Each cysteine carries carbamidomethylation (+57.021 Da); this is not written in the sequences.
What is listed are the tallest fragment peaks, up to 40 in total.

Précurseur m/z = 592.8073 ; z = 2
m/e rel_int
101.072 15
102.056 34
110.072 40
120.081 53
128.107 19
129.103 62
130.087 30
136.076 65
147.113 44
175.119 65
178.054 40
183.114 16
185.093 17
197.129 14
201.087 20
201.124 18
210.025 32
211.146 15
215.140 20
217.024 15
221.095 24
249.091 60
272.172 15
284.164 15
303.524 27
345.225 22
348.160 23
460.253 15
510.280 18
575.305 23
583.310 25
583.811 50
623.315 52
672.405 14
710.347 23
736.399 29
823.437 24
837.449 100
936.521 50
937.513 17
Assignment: M(ox)TVTIYDVAR (confidence 0.99)
PTMs: oxidation on M1
Elemental formula: C51H85N13O17S
Precursor error: +7.9 ppm
Matched intensity: 48%
Bonds covered: 7 of 9
Precursor neutral mass: 1183.600 Da
Order not fixed by the main ion series: M1-T2, V8-A9
Peak assignments: 136.08 is imm Y; 175.12 is y1; 183.11 is internal TV-H2O; 185.09 is b2-CH4SO; 197.13 is internal TI-H2O; 201.12 is internal TV; 215.14 is internal TI; 221.10 is a2; 249.09 is b2; 345.23 is y3; 348.16 is b3; 460.25 is y4; 510.28 is y9-H2O++; 623.32 is y5; 736.40 is y6; 837.45 is y7; 936.52 is y8

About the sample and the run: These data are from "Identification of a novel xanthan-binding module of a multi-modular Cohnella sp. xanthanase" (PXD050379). The sample was sourced from Cohnella sp. A xanthan-degrading Cohnella sp. isolate from spoiled food thickener was grown on LB, glucose mineral medium or xanthan mineral medium. Culture supernatant secretomes (three biological replicates per medium) were compared by label-free proteomics to find xanthan-induced enzymes, leading to the xanthanase CspXan9 and its novel CBM66 xanthan-binding module. Sample conditions: strain: 56 VKM B-36720; genome: JAZDQE000000000; material: culture supernatant (secretome); extract: in-gel tryptic digest. The protease here was trypsin. Setup: Q Exactive HF, HCD.